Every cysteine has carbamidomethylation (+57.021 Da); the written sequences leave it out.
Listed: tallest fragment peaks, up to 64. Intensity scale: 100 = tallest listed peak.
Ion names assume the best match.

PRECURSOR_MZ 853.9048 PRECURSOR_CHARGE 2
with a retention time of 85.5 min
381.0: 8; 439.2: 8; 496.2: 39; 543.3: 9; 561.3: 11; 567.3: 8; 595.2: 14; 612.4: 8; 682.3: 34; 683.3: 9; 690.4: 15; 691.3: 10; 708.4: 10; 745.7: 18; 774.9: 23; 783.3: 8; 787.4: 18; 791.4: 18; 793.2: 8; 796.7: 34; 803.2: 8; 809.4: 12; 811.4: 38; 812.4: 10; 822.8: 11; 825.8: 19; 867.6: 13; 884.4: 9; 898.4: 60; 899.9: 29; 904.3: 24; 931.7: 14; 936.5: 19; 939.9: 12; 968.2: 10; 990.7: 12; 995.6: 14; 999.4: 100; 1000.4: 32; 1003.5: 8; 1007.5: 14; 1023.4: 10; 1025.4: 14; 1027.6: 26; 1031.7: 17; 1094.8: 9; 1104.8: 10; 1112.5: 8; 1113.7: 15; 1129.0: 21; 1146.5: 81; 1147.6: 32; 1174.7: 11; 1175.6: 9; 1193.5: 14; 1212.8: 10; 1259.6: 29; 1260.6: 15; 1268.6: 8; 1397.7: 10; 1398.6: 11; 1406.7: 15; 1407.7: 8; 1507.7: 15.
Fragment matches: y4 439.2, y5 496.2, b5-H2O 543.3, b5 561.3, y6 595.2, y7 682.3, y7 isotope 683.3, b6-H2O 690.4, b6 708.4, b7-H2O 791.4, b15²⁺ 796.7, b7 809.4, y8 811.4, y8 isotope 812.4, y9 898.4, y10 999.4, y10 isotope 1000.4, b9-H2O 1007.5, b9 1025.4, b10 1112.5, y11 1146.5, y11 isotope 1147.6, b11-H2O 1193.5, y12 1259.6, y12 isotope 1260.6, b12 1268.6, b13 1397.7, b13 isotope 1398.6, y13 1406.7, y13 isotope 1407.7, y14 1507.7
Matches:
#1 AQTFLFTSESVGEGHP: high, 99%
Modified residues: none; Formula: C76H111N19O26; Monoisotopic mass: 1705.7948 Da; Matched intensity: 62%; Bonds covered: 13 of 15; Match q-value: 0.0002; Source protein: S-adenosylmethionine synthase (sam1, O60198); Protein positions: 2-17; Protein's organism: Schizosaccharomyces pombe; Neutral mass: 1705.795 Da; Residues the ladder does not order: A1-Q2, G14-H15

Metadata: The origin of the sample is Schizosaccharomyces pombe OY26. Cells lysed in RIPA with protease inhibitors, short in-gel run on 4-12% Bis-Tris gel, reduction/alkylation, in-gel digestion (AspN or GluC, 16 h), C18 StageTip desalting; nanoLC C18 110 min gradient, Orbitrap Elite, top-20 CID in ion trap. Sample conditions: strain: oy26; material: whole cell lysate; extract: in-gel digest with AspN. Proteolytic enzyme: Asp-N. Spectra were recorded on LTQ Orbitrap Elite using CID fragmentation. Fragments were measured at unit resolution, so match them within 0.5 m/z.